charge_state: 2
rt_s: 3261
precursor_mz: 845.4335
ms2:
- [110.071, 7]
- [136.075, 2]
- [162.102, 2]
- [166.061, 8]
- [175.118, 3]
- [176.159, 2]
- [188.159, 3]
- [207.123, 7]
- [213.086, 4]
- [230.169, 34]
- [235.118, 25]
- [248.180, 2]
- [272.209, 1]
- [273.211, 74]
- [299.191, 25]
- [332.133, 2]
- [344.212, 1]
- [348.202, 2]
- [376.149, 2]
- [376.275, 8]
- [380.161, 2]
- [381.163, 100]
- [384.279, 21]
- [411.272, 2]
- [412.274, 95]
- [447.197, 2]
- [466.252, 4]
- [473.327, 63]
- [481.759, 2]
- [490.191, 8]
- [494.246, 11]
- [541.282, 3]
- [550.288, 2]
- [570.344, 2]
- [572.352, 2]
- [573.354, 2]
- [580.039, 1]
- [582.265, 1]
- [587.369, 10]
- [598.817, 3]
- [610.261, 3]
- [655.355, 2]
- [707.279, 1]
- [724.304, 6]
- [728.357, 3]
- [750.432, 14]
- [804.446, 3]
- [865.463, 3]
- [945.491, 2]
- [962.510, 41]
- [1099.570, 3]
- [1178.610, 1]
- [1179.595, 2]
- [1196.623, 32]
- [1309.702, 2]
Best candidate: [TMT6plex]-C[Trioxidation]IPHPDYNPK[TMT6plex]
How sure: 0.90
Lower-ranked matches: none found
Modifications: a TMT 6/10/11-plex tag on the N-terminus, trioxidation on C1 and a TMT 6/10/11-plex tag on K10
Elemental formula: C69[13C]8H118N16[15N]2O22S
Calculated mass: 1688.8598 Da
Error: -4.3 ppm
Intensity explained: 62%
Protein's organism: Mus musculus
Precursor neutral mass: 1688.852 Da
Residues the ladder does not order: none
Peaks accounted for:
  110.071 H immonium
  136.075 Y immonium
  207.123 PH-CO internal
  213.086 PD internal
  230.169 whole tag
  235.118 PH internal
  348.202 IPH internal
  376.149 PDY internal
  376.275 y1
  381.163 b1
  447.197 PHPD internal
  466.252 a2
  473.327 y2
  481.759 y6^2
  490.191 PDYN internal
  494.246 b2
  541.282 y7-H2O^2
  550.288 y7^2
  570.344 y3-NH3
  587.369 y3
  598.817 y8^2
  610.261 PHPDY internal
  655.355 y9^2
  724.304 PHPDYN internal
  728.357 b4
  750.432 y4
  865.463 y5
  945.491 y6-NH3
  962.510 y6
  1099.570 y7
  1178.610 y8-H2O
  1179.595 y8-NH3
  1196.623 y8
  1309.702 y9

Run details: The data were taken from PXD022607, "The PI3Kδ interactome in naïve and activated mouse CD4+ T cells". Taxon: Mus musculus. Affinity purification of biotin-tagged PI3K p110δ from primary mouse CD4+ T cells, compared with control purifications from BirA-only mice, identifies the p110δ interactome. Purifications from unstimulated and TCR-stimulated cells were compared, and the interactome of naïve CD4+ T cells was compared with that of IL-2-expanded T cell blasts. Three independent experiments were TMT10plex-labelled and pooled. Proteins were digested with trypsin. Fragmentation by HCD; spectra measured on Q Exactive Plus.